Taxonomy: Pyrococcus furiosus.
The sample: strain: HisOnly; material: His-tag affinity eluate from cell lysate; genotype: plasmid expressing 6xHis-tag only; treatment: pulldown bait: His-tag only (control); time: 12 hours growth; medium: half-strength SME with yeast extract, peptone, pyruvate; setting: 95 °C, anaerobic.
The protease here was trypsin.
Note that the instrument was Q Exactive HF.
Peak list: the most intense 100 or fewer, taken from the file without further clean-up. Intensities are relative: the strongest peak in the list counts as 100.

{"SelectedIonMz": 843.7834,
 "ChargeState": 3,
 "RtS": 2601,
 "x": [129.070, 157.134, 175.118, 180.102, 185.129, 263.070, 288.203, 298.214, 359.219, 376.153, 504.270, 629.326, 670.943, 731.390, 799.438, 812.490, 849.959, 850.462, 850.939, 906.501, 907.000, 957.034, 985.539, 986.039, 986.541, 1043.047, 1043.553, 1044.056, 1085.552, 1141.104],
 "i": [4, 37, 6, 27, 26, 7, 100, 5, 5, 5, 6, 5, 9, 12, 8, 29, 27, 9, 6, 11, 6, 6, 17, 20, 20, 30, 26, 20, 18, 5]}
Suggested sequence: AILM(ox)DGTLTGSLVRPPVYPEDIR (very high)
PTMs: oxidation on M4
Chemical formula: C112H185N29O35S
Share of listed intensity explained: 80%
Cleavages seen: 12 of 22
Order not shown by the fragments: A1-I2, G10-R14, P15-Y18, P19-D21
Ion assignments: y1 +R = 175.118, y2 +I = 288.203, y5 +PED = 629.326, y9 = 1085.552, y14^2+ = 799.438, y15^2+ +T = 849.959, y16^2+ +L = 906.501, y17^2+ +T = 957.034, y18^2+ +G = 985.539, y19^2+ +D = 1043.047, b2 +AI = 185.129, b3 +L = 298.214, a2 = 157.134, internal-M(ox)D = 263.070, internal-LM(ox)D = 376.153, y15^2+ isotope = 850.462, y16^2+ isotope = 907.000, y18^2+ isotope = 986.039, y18^2+ 2nd isotope = 986.541, y19^2+ isotope = 1043.553, y19^2+ 2nd isotope = 1044.056